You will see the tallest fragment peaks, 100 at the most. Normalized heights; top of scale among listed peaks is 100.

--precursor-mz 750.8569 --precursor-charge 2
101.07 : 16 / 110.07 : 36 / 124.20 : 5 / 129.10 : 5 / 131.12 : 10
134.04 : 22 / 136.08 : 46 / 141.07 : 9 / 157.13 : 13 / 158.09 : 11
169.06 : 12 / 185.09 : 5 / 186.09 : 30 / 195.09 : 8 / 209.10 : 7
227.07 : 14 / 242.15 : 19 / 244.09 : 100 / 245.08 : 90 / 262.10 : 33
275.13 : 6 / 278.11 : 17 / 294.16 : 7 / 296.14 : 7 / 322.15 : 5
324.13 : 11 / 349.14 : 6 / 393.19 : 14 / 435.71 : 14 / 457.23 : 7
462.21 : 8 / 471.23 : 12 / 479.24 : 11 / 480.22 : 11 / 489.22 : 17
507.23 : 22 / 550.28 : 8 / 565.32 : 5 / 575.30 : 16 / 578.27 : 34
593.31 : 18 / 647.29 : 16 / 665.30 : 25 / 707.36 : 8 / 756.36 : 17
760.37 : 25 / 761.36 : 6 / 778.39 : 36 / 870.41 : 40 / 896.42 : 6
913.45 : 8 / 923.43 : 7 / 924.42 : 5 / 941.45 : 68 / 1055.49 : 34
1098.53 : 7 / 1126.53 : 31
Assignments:
- 134.04: y1
- 262.10: y2
- 186.09: b2
- 507.23: b5
- 578.27: b6
- 665.30: b7
- 778.39: b8
- 941.45: b9
- 471.23: b9²⁺
- 1055.49: b10
- 1126.53: b11
- 244.09: y2-H2O
- 245.08: y2-NH3
- 169.06: b2-NH3
- 489.22: b5-H2O
- 647.29: b7-H2O
- 760.37: b8-H2O
- 761.36: b8-NH3
- 924.42: b9-NH3
- 158.09: a2
- 479.24: a5
- 913.45: a9
- 1098.53: a11
- 185.09: internal-PS
- 209.10: internal-HA
- 242.15: internal-LQ
- 278.11: internal-YN
- 296.14: internal-SHA
- 322.15: internal-PSH
- 393.19: internal-PSHA
- 480.22: internal-PSHAS
- 593.31: internal-PSHASL
- 101.07: imm(Q)
- 110.07: imm(H)
- 136.08: imm(Y)
ID: ANPSHASLYNALQD - 0.99
Modified residues: none
Calculated monoisotopic mass: 1499.7005 Da
Precursor mass error: -0.8 ppm
Intensity explained: 79%
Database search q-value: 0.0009
Neutral mass: 1499.699 Da
Order taken from the database: A1-N2, P3-H5

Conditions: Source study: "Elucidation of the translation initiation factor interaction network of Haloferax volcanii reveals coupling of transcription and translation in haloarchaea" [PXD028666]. Biological source: Haloferax volcanii. Conditions of this sample: material: cytoplasmic extract, nickel affinity eluate; extract: His6-tag co-affinity isolation, tryptic digest. Enzyme used for proteolysis: trypsin. Tandem mass spectra were obtained on LTQ Orbitrap Velos by means of HCD fragmentation.